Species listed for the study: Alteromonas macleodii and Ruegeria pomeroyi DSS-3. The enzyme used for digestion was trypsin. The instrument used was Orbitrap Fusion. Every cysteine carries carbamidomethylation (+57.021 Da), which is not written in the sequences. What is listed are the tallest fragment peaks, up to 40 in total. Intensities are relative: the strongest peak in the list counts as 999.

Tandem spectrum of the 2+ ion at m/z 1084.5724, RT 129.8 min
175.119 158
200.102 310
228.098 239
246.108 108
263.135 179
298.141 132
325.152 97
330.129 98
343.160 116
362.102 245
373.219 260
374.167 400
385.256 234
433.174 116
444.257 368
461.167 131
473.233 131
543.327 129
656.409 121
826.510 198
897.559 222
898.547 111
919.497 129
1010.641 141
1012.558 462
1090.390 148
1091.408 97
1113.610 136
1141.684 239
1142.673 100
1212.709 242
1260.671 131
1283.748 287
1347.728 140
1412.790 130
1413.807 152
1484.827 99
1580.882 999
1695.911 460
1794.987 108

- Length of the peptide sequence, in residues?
  Length: 22 residues.

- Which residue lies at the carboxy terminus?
  R, that is, arginine.

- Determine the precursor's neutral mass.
  M = (m/z − 1.00728) × 2 = 2167.130 Da.

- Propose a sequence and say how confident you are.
  SSAQVDPAEAAMLAGLLVAPTR
Estimated confidence: 99%
Close rivals: none in contention

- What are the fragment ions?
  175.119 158 y(1)
200.102 310 int(AQ)
228.098 239 b(3)-H2O
246.108 108 b(3)
263.135 179 ?
298.141 132 int(PAE)
325.152 97 ?
330.129 98 ?
343.160 116 int(QVD)
362.102 245 ?
373.219 260 y(3)
374.167 400 b(4)
385.256 234 ?
433.174 116 ?
444.257 368 y(4)
461.167 131 ?
473.233 131 b(5)
543.327 129 y(5)
656.409 121 y(6)
826.510 198 y(8)
897.559 222 y(9)
898.547 111 ?
919.497 129 ?
1010.641 141 y(10)
1012.558 462 ?
1090.390 148 ?
1091.408 97 ?
1113.610 136 ?
1141.684 239 y(11)
1142.673 100 ?
1212.709 242 y(12)
1260.671 131 ?
1283.748 287 y(13)
1347.728 140 ?
1412.790 130 y(14)
1413.807 152 ?
1484.827 99 ?
1580.882 999 y(16)
1695.911 460 y(17)
1794.987 108 y(18)

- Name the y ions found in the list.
  y1, y3, y4, y5, y6, y8, y9, y10, y11, y12, y13, y14, y16, y17 and y18.

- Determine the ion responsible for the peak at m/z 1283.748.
  The peak at m/z 1283.748 is y(13): the last 13 residues (AAMLAGLLVAPTR), charge 1+.

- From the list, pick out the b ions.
  b3, b4 and b5.